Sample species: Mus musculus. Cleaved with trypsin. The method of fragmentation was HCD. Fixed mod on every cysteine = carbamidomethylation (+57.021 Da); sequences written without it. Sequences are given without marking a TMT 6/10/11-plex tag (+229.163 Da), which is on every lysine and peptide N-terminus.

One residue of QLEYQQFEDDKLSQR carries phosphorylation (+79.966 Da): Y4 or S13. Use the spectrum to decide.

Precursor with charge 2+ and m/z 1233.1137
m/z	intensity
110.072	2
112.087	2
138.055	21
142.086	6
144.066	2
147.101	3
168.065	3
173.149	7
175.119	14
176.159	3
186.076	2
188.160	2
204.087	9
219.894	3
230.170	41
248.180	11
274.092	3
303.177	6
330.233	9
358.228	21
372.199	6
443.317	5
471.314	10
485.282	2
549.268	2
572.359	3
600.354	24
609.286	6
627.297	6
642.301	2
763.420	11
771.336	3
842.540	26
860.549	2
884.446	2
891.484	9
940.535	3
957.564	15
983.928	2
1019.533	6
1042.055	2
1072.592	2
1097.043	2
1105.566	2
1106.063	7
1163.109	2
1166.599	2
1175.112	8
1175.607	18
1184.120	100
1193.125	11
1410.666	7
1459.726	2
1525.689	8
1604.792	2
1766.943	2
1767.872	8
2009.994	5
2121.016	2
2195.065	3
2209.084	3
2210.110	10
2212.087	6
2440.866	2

b4 at 763.420, b5 at 891.484 and b10 at 1525.689 will fit S13 but will not fit Y4. S13 is the modified position, so the peptide reads QLEYQQFEDDKLS(+79.97)QR.

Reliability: 99%
Interpreted peaks: imm. R-NH3 = 112.087, y1 = 175.119, intact tag = 230.170, y2 = 303.177, a1 = 330.233, b1 = 358.228, y3-H3PO4 = 372.199, a2 = 443.317, b2 = 471.314, y4-H3PO4 = 485.282, a3 = 572.359, b3 = 600.354, b4 = 763.420, y5-H3PO4 = 842.540, y12-H3PO4^2 = 884.446, b5 = 891.484, y5 = 940.535, y6-H3PO4 = 957.564, b6 = 1019.533, y7-H3PO4 = 1072.592, b7 = 1166.599, precursor-H3PO4^2 = 1184.120, b9 = 1410.666, b10 = 1525.689, y11-H3PO4 = 1604.792, y12-H3PO4 = 1767.872, y14-H3PO4 = 2009.994